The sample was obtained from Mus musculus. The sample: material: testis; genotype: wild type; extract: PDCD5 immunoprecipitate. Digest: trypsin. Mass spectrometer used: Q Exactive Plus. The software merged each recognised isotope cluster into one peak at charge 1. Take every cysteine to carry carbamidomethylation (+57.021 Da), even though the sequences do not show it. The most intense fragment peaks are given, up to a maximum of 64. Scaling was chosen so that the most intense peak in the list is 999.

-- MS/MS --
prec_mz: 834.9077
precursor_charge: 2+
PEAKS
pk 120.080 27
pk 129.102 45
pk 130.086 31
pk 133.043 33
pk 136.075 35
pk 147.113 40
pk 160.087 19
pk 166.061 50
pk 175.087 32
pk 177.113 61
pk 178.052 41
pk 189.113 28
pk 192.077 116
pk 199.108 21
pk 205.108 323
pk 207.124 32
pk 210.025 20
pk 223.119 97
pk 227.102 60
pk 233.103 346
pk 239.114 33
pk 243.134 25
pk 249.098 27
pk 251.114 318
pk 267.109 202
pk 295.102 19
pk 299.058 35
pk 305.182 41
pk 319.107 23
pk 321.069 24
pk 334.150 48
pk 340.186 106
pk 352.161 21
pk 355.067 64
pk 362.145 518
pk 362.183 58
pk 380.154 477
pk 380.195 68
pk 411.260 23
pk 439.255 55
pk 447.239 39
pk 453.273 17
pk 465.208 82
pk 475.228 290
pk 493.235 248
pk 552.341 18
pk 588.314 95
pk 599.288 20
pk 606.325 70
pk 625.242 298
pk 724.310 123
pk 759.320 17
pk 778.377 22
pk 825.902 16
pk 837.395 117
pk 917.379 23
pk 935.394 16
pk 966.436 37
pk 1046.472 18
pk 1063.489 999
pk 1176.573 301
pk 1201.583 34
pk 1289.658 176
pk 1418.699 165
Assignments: 1063.49 is y9 | 362.15 is b3-18 | 380.15 is b3 | 233.10 is b2-18 | 251.11 is b2 | 1176.57 is y10 | 625.24 is y5 | 475.23 is b4-18 | 493.24 is b4 | 267.11 is int. HE | 1289.66 is y11 | 1418.70 is y12 | 724.31 is y6 | 837.40 is y7 | 340.19 is int. LPE | 223.12 is a2 | 588.31 is b5-18 | 465.21 is y4 | 606.33 is b5 | 380.20 is int. HEI | 227.10 is int. PE | 362.18 is int. HEI-18 | 439.26 is int. PELV | 129.10 is y1-18 | 305.18 is y3 | 147.11 is y1 | 966.44 is y8 | 239.11 is int. HE-28 | 133.04 is imm C(cam) | 130.09 is y1-17 | 249.10 is int. HE-18 | 243.13 is int. EI | 321.07 is int. CC | 319.11 is int. CSA | 778.38 is y13(2+) | 199.11 is int. PE-28 | 352.16 is a3 | 599.29 is int. PELVC | 1046.47 is y9-17 | 453.27 is int. EILP | 759.32 is int. PELVCC | 825.90 is precursor-18(2+)
Call: (ac)-AHEILPELVCCSAK [high, 85%]
Modifications: acetylation on the N-terminus
Chemical formula: C71H117N19O23S2
Monoisotopic mass: 1667.8011 Da
Mass error: -0.2 ppm
Matched intensity: 84%
Measured neutral mass: 1667.801 Da
Order not shown by the fragments: S12-A13